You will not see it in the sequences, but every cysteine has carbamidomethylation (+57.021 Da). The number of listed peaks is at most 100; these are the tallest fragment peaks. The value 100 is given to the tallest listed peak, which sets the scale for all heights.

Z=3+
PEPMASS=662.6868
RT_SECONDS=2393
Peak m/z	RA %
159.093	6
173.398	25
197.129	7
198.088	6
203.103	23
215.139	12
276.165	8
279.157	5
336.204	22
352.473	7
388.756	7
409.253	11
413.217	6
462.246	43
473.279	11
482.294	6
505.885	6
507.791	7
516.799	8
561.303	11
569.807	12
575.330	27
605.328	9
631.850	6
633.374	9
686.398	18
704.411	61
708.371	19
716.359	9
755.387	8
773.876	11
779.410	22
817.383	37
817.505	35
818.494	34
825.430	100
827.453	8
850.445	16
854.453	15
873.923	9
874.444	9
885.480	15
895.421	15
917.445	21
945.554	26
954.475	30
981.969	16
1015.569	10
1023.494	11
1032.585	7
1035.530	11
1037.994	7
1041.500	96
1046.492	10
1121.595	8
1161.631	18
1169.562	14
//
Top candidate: VVHPISALQSEYSLWTR
P(correct): 99%
Theoretical neutral mass: 1985.0371 Da | Precursor error: +0.8 ppm | Cleavages seen: 10 of 16 | From protein: General stress protein 69 (yhdN3, A0A0D8FR33) | Position in protein: 166-182 | Observed mass: 1985.039 Da | Order taken from the database: V1-H3, P4-S6, Y12-S13, T16-R17
Identified fragments: 159.093: W immonium; 276.165: y2; 336.204: b3; 409.253: b8²⁺; 413.217: y6²⁺; 462.246: y3; 473.279: b9²⁺; 507.791: b10-H2O²⁺; 516.799: b10²⁺; 575.330: y4; 633.374: b6; 686.398: b7-H2O; 704.411: b7; 817.505: b8; 825.430: y6; 945.554: b9; 954.475: y7; 1015.569: b10-NH3; 1023.494: y8-H2O; 1032.585: b10; 1041.500: y8; 1161.631: b11; 1169.562: y9

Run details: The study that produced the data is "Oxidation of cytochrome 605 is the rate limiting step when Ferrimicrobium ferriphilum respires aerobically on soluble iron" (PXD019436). Sample species: Ferrimicrobium acidiphilum DSM 19497. Sample details: run type: fraction series; strain: DSM 19497; material: cells; fraction: basic reverse phase fraction 03. The enzyme used for digestion was trypsin. Note that the data were acquired on Orbitrap Fusion with HCD fragmentation.